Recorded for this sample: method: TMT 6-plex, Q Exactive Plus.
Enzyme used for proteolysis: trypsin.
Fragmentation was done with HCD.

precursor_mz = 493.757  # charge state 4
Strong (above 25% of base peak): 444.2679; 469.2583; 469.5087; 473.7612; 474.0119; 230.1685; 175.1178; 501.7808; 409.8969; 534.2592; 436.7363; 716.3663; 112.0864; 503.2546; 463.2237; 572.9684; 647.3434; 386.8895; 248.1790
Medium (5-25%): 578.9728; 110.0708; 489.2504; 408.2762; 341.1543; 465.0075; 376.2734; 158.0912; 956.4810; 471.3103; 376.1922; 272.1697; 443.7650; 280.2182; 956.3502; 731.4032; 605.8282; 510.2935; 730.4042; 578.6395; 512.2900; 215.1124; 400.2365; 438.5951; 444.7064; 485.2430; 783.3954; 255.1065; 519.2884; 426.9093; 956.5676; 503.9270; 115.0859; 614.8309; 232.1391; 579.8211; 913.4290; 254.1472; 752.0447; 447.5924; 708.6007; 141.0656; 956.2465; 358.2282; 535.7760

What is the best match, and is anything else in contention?
(+229.16)-K(+229.16)GGADDRS(+79.97)LASGSGR
Confidence in the match: 99%

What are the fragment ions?
175.1178 y1, 232.1391 y2, 376.1922 y4, 463.2237 y5, 534.2592 y6, 647.3434 y7, 444.2679 b5++, 501.7808 b6++, 386.8895 b7+++, 503.9270 b10+++, 158.0912 y1-NH3, 215.1124 y2-NH3, 716.3663 y8-H3PO4, 436.7363 y9-H3PO4++, 469.2583 prec-H3PO4++++, 489.2504 prec-H2O++++, 112.0864 immonium R-NH3, 230.1685 whole tag, 469.5087 prec-H3PO4++++ isotope